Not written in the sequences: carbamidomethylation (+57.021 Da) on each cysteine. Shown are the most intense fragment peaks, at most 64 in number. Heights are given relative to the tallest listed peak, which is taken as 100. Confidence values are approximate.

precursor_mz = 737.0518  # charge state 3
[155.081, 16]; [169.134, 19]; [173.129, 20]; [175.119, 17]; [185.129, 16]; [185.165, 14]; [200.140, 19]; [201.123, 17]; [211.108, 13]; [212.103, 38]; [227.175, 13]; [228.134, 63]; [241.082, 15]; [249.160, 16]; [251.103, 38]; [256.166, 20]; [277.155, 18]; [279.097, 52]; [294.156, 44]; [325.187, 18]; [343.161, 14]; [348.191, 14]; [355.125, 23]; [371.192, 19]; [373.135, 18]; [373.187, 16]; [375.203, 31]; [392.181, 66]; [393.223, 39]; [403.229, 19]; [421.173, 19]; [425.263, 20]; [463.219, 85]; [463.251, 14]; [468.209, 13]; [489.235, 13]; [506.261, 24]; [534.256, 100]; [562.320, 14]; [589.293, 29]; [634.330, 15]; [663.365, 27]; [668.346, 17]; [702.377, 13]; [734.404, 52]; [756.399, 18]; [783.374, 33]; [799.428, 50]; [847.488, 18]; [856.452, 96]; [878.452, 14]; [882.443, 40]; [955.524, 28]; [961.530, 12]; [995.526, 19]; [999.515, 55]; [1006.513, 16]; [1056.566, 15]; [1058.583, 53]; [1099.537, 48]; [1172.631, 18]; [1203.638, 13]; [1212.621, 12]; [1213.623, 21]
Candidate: GVHVPGSPFQFTVGPLGEGGAAK
P(correct): 99%
PTMs: none | Calculated mass: 2208.1328 Da | Precursor error: +0.4 ppm | Matched intensity: 28% | Backbone bonds with an ion: 12 of 22 | Species: Dicentrarchus labrax | Precursor neutral mass: 2208.134 Da | Residues whose order the peaks leave open: G1-H3, P5-S7, P8-F9, G17-E18, G19-K23
Annotation:
  200.140 y2-H2O
  201.123 y2-NH3
  294.156 b3
  325.187 int. GPLG
  348.191 int. FTV
  373.187 int. PFQ
  393.223 b4
  403.229 y5
  589.293 y7
  634.330 b7
  668.346 b13-H2O 2+
  702.377 y8
  799.428 y9
  856.452 y10
  878.452 b9
  955.524 y11
  1006.513 b10
  1056.566 y12
  1203.638 y13

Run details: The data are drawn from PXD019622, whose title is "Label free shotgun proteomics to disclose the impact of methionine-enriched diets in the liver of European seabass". Taxon: Dicentrarchus labrax. Cleavage enzyme: trypsin. Acquisition was done on Q Exactive.